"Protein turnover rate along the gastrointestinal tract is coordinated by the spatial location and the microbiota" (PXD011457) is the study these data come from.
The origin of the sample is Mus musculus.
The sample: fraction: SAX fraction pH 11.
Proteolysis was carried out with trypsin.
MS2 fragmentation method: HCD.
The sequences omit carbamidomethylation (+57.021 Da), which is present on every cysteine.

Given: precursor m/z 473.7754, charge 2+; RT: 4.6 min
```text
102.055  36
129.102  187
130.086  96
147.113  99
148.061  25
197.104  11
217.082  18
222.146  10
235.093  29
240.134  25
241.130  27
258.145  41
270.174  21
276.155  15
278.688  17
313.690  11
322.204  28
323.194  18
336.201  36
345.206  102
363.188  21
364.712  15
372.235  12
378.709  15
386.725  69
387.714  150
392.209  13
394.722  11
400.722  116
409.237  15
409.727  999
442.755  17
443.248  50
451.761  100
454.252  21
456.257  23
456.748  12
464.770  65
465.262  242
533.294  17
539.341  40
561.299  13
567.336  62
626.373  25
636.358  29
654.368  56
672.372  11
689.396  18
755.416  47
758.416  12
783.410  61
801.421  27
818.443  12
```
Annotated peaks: 465.262 (precursor-17(2+)), 129.102 (y1-18), 400.722 (b7(2+)), 147.113 (y1), 130.086 (y1-17), 464.770 (precursor-18(2+)), 567.336 (b5-17), 783.410 (b7-17), 654.368 (b6-17), 258.145 (y2-18), 102.055 (immonium E), 336.201 (b6(2+)), 241.130 (b2-17), 454.252 (b4-17), 363.188 (y3), 689.396 (y6), 533.294 (y5), 276.155 (y2), 392.209 (b7-17(2+)), 672.372 (y6-17)
Candidate: TRRGLSEK (confidence 0.99)
Theoretical neutral mass: 945.5356 Da | Precursor mass error: +0.7 ppm | Share of listed intensity explained: 38% | Cleavages seen: 5 of 7 | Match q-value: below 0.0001 | From protein: OCIA domain-containing protein 2 (Ociad2, Q9D8W7) | Residues: 139-146 | Measured neutral mass: 945.536 Da | Stretches of unproven order: T1-R2, G4-L5